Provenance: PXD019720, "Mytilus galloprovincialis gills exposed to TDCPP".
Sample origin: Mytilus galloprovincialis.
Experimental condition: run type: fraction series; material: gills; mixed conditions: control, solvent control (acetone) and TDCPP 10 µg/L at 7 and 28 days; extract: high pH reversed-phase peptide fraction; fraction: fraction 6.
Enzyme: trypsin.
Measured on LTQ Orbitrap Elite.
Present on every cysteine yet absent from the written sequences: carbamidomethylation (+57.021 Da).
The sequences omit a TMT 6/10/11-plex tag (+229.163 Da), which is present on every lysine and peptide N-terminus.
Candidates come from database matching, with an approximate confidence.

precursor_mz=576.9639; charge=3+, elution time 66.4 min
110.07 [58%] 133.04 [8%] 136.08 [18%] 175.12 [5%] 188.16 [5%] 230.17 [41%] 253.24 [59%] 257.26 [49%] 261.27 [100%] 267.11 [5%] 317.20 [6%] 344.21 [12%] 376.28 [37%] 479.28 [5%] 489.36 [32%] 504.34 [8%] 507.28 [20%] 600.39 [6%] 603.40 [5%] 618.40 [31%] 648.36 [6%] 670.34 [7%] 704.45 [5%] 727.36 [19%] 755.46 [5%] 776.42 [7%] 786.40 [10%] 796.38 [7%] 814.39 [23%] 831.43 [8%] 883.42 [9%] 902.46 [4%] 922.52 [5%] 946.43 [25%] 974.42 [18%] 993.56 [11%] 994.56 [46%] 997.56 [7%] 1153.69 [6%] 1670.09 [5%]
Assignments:
immonium H: 110.07
immonium C(cam): 133.04
immonium Y: 136.08
whole tag: 230.17
internal-HE: 267.11
b1: 344.21
y1: 376.28
a2: 479.28
y2: 489.36
b2: 507.28
y3-H2O: 600.39
y3: 618.40
b3: 670.34
b4: 727.36
y4: 755.46
a5: 786.40
b5-H2O: 796.38
b5: 814.39
a6: 946.43
b6: 974.42
Candidates, best first:
* NYYGSCHEIK, probability 99%
Precursor error: -0.5 ppm; Cleavages seen: 9 of 9; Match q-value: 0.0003; Protein match: Uncharacterized protein (MGAL_10B059614, A0A8B6GGY4); Location: 50-59; Taxon: Mytilus galloprovincialis; Measured neutral mass: 1727.870 Da; Order taken from the database: none